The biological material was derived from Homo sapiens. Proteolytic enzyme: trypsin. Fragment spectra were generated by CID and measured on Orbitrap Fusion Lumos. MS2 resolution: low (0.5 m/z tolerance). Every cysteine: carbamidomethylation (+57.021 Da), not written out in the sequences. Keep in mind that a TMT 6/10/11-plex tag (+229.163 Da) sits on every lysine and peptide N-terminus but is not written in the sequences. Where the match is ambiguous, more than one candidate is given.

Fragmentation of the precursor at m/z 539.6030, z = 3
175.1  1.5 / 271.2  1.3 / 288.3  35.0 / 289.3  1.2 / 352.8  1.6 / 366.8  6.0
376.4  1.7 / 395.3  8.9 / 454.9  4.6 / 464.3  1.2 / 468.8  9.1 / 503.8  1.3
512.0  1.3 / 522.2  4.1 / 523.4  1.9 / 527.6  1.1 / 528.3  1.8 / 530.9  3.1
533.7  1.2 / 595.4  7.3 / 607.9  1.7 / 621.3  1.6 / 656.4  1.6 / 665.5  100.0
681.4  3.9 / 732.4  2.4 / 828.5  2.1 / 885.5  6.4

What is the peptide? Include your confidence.
* AYMHGFFMDIR (0.99)

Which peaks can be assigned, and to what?
288.3 (y2); 366.8 (b4 2+); 395.3 (b5 2+); 464.3 (b2); 468.8 (b6 2+); 595.4 (b3); 665.5 (b9 2+); 681.4 (y5); 732.4 (b4); 828.5 (y6); 885.5 (y7)

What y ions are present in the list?
y2, y5, y6 and y7.